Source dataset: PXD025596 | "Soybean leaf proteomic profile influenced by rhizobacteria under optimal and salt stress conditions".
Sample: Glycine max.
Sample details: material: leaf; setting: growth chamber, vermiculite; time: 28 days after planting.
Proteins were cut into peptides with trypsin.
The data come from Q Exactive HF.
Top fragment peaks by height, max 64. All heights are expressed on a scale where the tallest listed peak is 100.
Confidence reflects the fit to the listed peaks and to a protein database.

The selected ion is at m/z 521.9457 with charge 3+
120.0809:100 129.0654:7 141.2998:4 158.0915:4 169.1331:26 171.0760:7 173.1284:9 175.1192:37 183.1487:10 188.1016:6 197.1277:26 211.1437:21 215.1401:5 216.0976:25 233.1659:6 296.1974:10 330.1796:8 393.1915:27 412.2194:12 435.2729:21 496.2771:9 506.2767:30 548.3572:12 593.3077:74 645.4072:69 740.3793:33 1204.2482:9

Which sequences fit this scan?
TNPVVAEIFSLMSR
Probability: 99%

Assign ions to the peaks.
120.08 is imm(F), 158.09 is y1-NH3+, 169.13 is int PV-CO, 175.12 is y1+, 188.10 is a2+, 197.13 is int PV, 216.10 is b2+, 296.20 is int PVV, 393.19 is y3+, 412.22 is b4+, 496.28 is int PVVAE, 506.28 is y4+, 593.31 is y5+, 740.38 is y6+

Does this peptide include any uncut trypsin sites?
The peptide contains none.